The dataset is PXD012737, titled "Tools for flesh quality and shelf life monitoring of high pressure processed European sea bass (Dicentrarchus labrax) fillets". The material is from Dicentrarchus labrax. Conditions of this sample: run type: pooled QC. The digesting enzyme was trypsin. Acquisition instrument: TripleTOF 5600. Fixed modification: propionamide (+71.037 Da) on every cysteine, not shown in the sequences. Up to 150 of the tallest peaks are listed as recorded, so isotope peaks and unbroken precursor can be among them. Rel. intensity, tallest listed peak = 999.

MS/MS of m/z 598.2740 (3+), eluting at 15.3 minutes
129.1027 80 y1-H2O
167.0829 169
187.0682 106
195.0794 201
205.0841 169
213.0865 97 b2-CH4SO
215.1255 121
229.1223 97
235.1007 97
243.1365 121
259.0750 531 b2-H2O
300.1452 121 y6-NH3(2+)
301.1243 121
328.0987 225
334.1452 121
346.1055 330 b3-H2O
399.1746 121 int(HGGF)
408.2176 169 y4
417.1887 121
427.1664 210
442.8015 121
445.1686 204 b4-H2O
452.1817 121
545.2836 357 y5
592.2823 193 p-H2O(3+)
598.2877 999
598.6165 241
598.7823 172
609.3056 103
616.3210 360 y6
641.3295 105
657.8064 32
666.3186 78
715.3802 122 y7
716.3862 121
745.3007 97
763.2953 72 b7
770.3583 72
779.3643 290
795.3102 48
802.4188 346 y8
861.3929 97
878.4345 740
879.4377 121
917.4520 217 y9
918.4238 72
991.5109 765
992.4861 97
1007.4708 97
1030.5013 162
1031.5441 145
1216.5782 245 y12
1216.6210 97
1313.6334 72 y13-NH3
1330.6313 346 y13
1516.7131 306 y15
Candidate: EM[Oxidation]SVNGELDSVAHGGFK
Match confidence: 99%
Modifications: oxidation on M2
Monoisotopic mass: 1791.8098 Da
Explained intensity: 38%
Backbone bonds with an ion: 10 of 16
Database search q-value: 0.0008
Source protein: Inter-alpha-trypsin inhibitor heavy chain 3b, tandem duplicate 1 (LOC127372346, A0A8P4KPX1)
Organism: Dicentrarchus labrax
Order taken from the database: E1-M2, S3-V4, G6-E7, G14-K17